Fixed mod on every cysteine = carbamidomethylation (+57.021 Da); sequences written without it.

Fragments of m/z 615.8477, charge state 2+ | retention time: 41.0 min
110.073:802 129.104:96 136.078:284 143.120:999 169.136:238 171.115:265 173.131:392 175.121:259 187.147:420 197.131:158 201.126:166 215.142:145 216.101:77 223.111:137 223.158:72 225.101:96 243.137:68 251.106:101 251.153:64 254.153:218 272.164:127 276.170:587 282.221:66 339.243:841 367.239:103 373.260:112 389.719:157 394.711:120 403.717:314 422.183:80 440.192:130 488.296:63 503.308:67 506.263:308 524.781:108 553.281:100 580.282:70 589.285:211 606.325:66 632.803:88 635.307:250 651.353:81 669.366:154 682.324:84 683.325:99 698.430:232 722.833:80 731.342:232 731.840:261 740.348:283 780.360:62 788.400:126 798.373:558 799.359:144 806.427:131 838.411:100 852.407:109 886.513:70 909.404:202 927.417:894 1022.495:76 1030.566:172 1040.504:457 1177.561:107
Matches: {"SLGSSTPIN(+0.98)VVR": "65%"}
Fragment annotation: 173.13 -> a2 | 175.12 -> y1 | 201.13 -> b2 | 373.26 -> y3 | 698.43 -> y6 | 886.51 -> y8 | 1030.57 -> y10

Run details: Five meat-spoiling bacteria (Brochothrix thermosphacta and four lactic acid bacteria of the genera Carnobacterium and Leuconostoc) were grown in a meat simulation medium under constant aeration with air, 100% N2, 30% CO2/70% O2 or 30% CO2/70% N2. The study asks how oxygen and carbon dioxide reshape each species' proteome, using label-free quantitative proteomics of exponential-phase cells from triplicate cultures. Recorded for this sample: material: bacterial cells; medium: meat simulation medium; time: exponential growth phase. The sample was digested using trypsin. Spectra were recorded on Q Exactive HF-X using HCD fragmentation.